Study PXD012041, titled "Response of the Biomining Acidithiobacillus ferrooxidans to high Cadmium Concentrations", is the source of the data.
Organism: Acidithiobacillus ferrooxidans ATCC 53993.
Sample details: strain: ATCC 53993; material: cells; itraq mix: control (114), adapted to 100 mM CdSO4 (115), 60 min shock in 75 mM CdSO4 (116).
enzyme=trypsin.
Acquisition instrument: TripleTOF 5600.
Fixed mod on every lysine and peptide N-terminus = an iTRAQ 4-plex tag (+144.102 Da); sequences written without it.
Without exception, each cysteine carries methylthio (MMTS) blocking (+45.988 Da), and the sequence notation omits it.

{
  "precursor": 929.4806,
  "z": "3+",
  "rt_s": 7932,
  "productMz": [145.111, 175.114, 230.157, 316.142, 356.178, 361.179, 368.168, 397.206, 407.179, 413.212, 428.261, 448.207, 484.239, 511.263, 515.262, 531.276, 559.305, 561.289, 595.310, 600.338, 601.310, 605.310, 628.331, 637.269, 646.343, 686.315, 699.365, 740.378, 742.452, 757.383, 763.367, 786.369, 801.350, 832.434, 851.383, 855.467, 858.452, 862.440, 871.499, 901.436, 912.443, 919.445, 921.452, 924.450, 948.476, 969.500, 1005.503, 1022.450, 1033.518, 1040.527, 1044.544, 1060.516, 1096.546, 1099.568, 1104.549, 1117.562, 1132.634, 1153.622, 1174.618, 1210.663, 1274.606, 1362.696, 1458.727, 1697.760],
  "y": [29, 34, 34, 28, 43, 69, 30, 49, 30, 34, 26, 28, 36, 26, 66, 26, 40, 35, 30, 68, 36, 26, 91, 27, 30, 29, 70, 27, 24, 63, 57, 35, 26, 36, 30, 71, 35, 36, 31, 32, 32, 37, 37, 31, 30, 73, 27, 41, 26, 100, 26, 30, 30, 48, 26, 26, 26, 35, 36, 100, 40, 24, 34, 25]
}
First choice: DTPGIETTTGPLGQGLANGVGM(ox)ALAER
How sure: probable
Formula: C114[13C]3H196N33[15N]O42S
Mass error: +5.8 ppm
From protein: Transketolase (tkt-2, B7JBD0)
Species: Acidithiobacillus ferrooxidans
Residues the ladder does not order: D1-T2, P3-G4, P11-L16, N18-G19, G21-R27
Fragment matches:
mz,ion
361.179,b2
515.262,b4
628.331,b5
757.383,b6
763.367,y7
855.467,y9-CH4SO
862.440,y8
1033.518,y10
1060.516,b9
1104.549,y11
1117.562,b10
1153.622,y12-CH4SO